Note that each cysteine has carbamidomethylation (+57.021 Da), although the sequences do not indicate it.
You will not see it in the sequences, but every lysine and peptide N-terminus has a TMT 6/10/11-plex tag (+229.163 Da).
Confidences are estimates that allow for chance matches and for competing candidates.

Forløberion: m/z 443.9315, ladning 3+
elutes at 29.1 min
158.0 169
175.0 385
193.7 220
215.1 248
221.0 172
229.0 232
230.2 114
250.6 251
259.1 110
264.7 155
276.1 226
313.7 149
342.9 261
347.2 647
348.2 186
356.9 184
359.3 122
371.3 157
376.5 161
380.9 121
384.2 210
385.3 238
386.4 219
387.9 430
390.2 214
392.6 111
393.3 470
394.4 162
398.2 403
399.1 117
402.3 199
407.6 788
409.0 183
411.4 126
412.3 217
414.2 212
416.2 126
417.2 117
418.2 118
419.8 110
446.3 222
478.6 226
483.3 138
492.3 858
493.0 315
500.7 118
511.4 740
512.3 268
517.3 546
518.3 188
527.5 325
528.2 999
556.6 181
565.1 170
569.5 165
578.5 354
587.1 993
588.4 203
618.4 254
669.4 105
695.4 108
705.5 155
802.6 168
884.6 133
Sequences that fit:
* RAAPSTAVATR [99%]
Elemental formula: C53[13C]4H101N18[15N]O17
Backbone bonds with an ion: 9 of 10
Source protein: Uncharacterized protein (PECAL_5P22480, A0A8J2T1E0)
Neutral mass: 1328.773 Da
Order taken from the database: none
Assignments: 528.2 (b3 or b9(2+)), 492.3 (b8(2+)), 407.6 (b6(2+)), 347.2 (y3), 517.3 (y5), 398.2 (b6-H2O(2+)), 175.0 (y1), 578.5 (b10(2+)), 618.4 (y6), 276.1 (y2), 446.3 (y4), 193.7 (b1(2+)), 518.3 (y5 iso1), 356.9 (b5(2+)), 802.6 (y8), 705.5 (y7), 264.7 (b3(2+)), 884.6 (b7), 259.1 (y5(2+) or y2-NH3)

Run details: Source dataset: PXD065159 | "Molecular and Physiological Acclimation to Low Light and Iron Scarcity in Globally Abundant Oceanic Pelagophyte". The sample was prepared from Pelagomonas calceolata. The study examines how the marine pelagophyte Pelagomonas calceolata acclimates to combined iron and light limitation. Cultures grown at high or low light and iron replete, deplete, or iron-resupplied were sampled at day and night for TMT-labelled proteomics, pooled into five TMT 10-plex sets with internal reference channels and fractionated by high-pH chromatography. Cell pellets lysed, proteins reduced, alkylated, trypsin digested, C18 desalted, TMT10plex labelled with pooled reference channels, five sets fractionated by high-pH C18 and analysed on an LTQ Orbitrap Velos. For digestion, trypsin was used. Spectra from LTQ Orbitrap Velos, fragmentation method CID. MS2 resolution: low (0.5 m/z tolerance).